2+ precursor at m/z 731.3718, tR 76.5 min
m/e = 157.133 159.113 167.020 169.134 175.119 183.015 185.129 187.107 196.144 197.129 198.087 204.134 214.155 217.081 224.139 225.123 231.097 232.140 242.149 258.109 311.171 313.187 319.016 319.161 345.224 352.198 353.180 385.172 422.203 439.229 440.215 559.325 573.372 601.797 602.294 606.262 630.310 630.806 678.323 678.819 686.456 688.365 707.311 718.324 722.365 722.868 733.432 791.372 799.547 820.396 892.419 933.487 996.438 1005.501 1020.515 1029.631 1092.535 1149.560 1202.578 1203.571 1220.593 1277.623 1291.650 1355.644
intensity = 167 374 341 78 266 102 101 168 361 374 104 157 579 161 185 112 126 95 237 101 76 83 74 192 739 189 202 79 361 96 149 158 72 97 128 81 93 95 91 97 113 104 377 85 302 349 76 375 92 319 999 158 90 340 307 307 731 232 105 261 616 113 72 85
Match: QIQSLTCEVDGLR [near certain, 99%]
PTMs: none
Precursor mass error: -0.2 ppm
Backbone bonds with an ion: 9 of 12
Assignments: {"175.119": "y1", "214.155": "a2", "224.139": "b2-18", "225.123": "b2-17", "242.149": "b2", "345.224": "y3", "352.198": "b3-18", "353.180": "b3-17", "439.229": "b4-18", "440.215": "b4-17", "559.325": "y5", "601.797": "y11-18^2", "602.294": "y11-18^2 M+1", "688.365": "y6", "722.365": "precursor-18^2", "722.868": "precursor-18^2 M+1", "791.372": "y7", "892.419": "y8", "1005.501": "y9", "1092.535": "y10", "1202.578": "y11-18", "1203.571": "y11-17", "1220.593": "y11"}

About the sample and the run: In terms of species, the sample is from Rattus norvegicus. Cleaved with trypsin. The peptide ions were fragmented by HCD; the mass spectrometer was Q Exactive.